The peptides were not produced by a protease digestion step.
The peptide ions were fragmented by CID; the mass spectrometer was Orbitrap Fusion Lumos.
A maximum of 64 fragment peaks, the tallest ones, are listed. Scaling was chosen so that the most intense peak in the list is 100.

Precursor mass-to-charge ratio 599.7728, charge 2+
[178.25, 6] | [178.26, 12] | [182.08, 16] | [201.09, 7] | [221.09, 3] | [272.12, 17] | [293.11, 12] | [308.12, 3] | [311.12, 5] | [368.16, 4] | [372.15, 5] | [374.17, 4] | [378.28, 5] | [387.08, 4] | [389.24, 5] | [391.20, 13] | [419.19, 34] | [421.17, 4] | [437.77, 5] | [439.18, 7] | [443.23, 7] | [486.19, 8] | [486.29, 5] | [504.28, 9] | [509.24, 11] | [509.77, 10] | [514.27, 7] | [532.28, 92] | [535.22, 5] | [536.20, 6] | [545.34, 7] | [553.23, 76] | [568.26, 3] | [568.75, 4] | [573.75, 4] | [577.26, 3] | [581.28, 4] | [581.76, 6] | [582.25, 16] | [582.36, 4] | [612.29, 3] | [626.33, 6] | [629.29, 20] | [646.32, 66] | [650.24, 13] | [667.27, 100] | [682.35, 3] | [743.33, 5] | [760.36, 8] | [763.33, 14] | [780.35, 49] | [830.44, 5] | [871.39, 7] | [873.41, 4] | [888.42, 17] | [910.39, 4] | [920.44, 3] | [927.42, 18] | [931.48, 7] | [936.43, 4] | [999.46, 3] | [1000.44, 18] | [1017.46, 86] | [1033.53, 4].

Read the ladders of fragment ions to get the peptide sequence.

The precursor ion at m/z 599.7728 carries charge 2+, so its neutral mass is 1197.531 Da.

Reading the y ions from the C-terminus, with water plus a proton (19.018) as the start:
y1 182.08: +163.06 = Y
y2 311.12: +129.04 = E
y3 439.18: +128.06 = Q
y4 553.23: +114.05 = N
y5 667.27: +114.04 = N
y6 780.35: +113.08 = L/I
y7 927.42: +147.07 = F
What remains between the final y ion and the whole peptide (MH+)? 271.12 = a gap consistent with D + R

The b-ion series, read from the N-terminus, with a start of 1.007 (one proton):
b2 201.09: +200.08 = a gap consistent with A + E
b3 272.12: +71.03 = A
b4 419.19: +147.07 = F
b5 532.28: +113.09 = L/I
b6 646.32: +114.04 = N
b7 760.36: +114.04 = N
b8 888.42: +128.06 = Q
b9 1017.46: +129.04 = E
Beyond the last b ion, up to the whole peptide (MH+, less water): 163.07 = Y

Sequence with mass gaps: [gap 200.08]AFLNNQEY. Any L could be I.

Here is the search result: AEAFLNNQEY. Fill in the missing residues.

AE weighs 200.080, for the gap of 200.08.
The whole peptide comes to 1197.530 Da, against 1197.531 measured.

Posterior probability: 0.99
Assigned peaks: 182.08 is y1, 311.12 is y2, 439.18 is y3, 553.23 is y4, 667.27 is y5, 780.35 is y6, 927.42 is y7, 201.09 is b2, 272.12 is b3, 419.19 is b4, 532.28 is b5, 646.32 is b6, 760.36 is b7, 888.42 is b8, 1017.46 is b9, 293.11 is y2-H2O, 421.17 is y3-H2O, 535.22 is y4-H2O, 536.20 is y4-NH3, 650.24 is y5-NH3, 763.33 is y6-NH3, 910.39 is y7-NH3, 514.27 is b5-H2O, 629.29 is b6-NH3, 743.33 is b7-NH3, 871.39 is b8-NH3, 999.46 is b9-H2O, 1000.44 is b9-NH3, 391.20 is a4, 504.28 is a5, 372.15 is NQE internal, 486.19 is NNQE internal